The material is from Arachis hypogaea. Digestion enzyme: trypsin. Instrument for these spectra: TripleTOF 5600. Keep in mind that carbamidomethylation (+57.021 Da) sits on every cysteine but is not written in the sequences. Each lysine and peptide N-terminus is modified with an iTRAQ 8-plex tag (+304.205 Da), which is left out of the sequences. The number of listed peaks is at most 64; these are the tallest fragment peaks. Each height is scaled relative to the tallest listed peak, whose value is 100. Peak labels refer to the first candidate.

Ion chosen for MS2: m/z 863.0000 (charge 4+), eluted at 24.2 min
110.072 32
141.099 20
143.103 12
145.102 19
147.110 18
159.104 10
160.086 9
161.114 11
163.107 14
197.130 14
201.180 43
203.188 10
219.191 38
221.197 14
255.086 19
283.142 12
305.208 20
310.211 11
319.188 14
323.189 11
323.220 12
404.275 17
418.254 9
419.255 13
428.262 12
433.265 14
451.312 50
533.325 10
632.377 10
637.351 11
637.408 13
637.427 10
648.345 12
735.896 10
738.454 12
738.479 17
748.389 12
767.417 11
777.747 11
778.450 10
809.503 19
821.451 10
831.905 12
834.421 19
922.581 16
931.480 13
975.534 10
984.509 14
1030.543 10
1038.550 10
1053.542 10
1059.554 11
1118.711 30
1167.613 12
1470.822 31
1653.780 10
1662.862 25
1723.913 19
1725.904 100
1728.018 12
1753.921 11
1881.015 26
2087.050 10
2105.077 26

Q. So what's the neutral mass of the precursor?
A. 3447.971 Da, calculated as (m/z − 1.00728) × 4.

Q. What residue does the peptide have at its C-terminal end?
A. K, that is, lysine.

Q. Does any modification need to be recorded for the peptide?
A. No reportable modification.

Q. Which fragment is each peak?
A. 451.312 = y1 | 637.427 = y3 | 738.454 = y4 | 809.503 = y5 | 922.581 = y6 | 1118.711 = y8 | 419.255 = b1 | 632.377 = b3 | 834.421 = b5 | 1470.822 = b8 | 1881.015 = b12 | 984.509 = b13²⁺ | 2105.077 = b14 | 777.747 = b16³⁺ | 310.211 = y3-H2O²⁺ | 975.534 = b13-H2O²⁺ | 2087.050 = b14-H2O | 110.072 = immonium H

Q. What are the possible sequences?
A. {"NVNSDGFKPNAQSHLLPVLATSVK": "very strong"}

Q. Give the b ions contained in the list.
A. b1, b3, b5, b8, b12, b13, b14 and b16.